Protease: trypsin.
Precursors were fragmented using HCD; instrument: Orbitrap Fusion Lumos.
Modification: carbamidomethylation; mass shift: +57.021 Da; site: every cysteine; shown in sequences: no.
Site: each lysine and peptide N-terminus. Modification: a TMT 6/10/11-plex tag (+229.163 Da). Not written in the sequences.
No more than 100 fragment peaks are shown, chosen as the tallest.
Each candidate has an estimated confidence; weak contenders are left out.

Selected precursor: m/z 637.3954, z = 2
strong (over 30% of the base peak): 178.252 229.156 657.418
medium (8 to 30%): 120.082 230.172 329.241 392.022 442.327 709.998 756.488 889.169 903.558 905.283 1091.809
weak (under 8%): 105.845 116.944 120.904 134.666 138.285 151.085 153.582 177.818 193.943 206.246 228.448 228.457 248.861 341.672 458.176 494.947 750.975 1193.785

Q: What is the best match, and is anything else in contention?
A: VLSQVFAAPL
Match confidence: 99%

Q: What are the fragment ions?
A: 229.156: y2 | 657.418: b4 | 756.488: b5 | 120.082: imm F | 230.172: tag ion | 903.558: b6 | 442.327: b2 | 329.241: b1

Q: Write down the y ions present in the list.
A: y2.

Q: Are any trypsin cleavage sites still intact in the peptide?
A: It has none.